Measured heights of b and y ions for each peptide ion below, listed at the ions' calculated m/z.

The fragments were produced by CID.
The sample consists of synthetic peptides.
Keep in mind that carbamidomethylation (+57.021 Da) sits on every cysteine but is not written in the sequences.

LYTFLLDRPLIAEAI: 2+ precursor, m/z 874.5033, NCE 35
332.182|30 = y3
403.219|90 = y4
516.303|30 = y5
525.271|30 = b4
612.372|10 = y11++
616.856|20 = b10++
629.387|10 = y6
638.355|60 = b5
673.398|170 = b11++
708.916|140 = b12++
726.440|210 = y7
736.430|20 = y13++
751.439|110 = b6
773.437|799 = b13++
808.956|999 = b14++
817.961|40 = y14++
866.466|40 = b7
882.541|50 = y8
997.568|120 = y9
1022.567|320 = b8
1110.652|80 = y10
1119.620|20 = b9
1223.736|30 = y11
1232.704|110 = b10
1345.788|440 = b11
1370.804|10 = y12
1416.825|130 = b12
1545.868|20 = b13

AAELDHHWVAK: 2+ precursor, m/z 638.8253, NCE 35
218.150|230 = y2
272.124|150 = b3
317.218|190 = y3
385.208|70 = b4
387.680|50 = b7++
389.211|120 = y6++
446.725|40 = y7++
480.720|210 = b8++
500.235|240 = b5
503.298|999 = y4
530.254|490 = b9++
565.773|949 = b10++
567.788|410 = y9++
603.307|290 = y10++
774.353|500 = b7
777.415|979 = y6
892.442|639 = y7
960.432|400 = b8
1005.526|230 = y8
1059.501|939 = b9
1130.538|500 = b10
1134.569|70 = y9

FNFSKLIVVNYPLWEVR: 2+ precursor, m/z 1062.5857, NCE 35
403.230|70 = y3
409.187|40 = b3
475.279|20 = b8++
496.219|70 = b4
524.813|20 = b9++
538.780|10 = y8++
588.314|30 = y9++
589.309|110 = y4
624.314|70 = b5
637.848|30 = y10++
663.366|30 = b11++
694.390|30 = y11++
702.393|60 = y5
711.893|40 = b12++
737.398|200 = b6
750.932|10 = y12++
768.435|30 = b13++
799.446|709 = y6
814.980|60 = y13++
850.482|500 = b7
858.496|80 = y14++
861.474|30 = b14++
925.996|20 = b15++
932.030|170 = y15++
949.551|549 = b8
962.509|440 = y7
975.530|40 = b16++
989.051|140 = y16++
1048.619|430 = b9
1076.552|619 = y8
1162.662|100 = b10
1175.621|889 = y9
1274.689|999 = y10
1325.725|220 = b11
1387.773|529 = y11
1422.778|20 = b12
1500.857|440 = y12
1535.862|50 = b13
1628.952|20 = y13
1715.984|40 = y14
1721.941|60 = b14
1850.984|60 = b15
1950.052|70 = b16

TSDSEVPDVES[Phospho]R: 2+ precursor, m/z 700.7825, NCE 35
304.114|30 = b3
342.117|40 = y2
391.146|20 = b4
441.192|40 = y7++
471.160|20 = y3
520.189|110 = b5
549.229|20 = y9++
570.228|50 = y4
606.743|160 = y10++
619.257|490 = b6
650.259|10 = y11++
685.255|80 = y5
782.308|999 = y6
881.376|210 = y7
930.405|40 = b9
1010.419|20 = y8
1059.448|10 = b10
1097.451|20 = y9
1212.478|20 = y10

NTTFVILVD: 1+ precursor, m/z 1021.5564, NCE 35
558.350|30 = y5
563.282|50 = b5
676.366|150 = b6
705.418|20 = y6
789.451|330 = b7
888.519|999 = b8

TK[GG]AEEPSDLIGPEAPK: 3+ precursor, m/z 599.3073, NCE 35
244.166|330 = y2
271.153|50 = y5++
299.663|80 = y6++
315.203|200 = y3
337.161|20 = b5++
344.193|60 = b2
356.205|130 = y7++
412.747|150 = y8++
415.230|40 = b3
429.204|30 = b7++
444.245|60 = y4
470.261|90 = y9++
486.717|140 = b8++
513.777|60 = y10++
541.298|529 = y5
543.259|999 = b9++
544.273|819 = b4
562.303|100 = y11++
626.825|60 = y12++
628.312|500 = b11++
673.315|320 = b5
676.838|20 = b12++
691.346|10 = y13++
711.404|599 = y7
726.864|60 = y14++
741.360|120 = b13++
770.368|50 = b6
776.878|450 = b14++
824.488|50 = y8
825.404|30 = b15++
857.400|40 = b7
939.515|30 = y9
972.427|110 = b8
1085.511|190 = b9

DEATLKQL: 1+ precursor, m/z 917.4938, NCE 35
316.114|60 = b3
388.255|140 = y3
417.162|70 = b4
501.340|40 = y4
530.246|180 = b5
602.387|70 = y5
658.341|110 = b6
673.424|140 = y6
786.399|999 = b7
802.467|470 = y7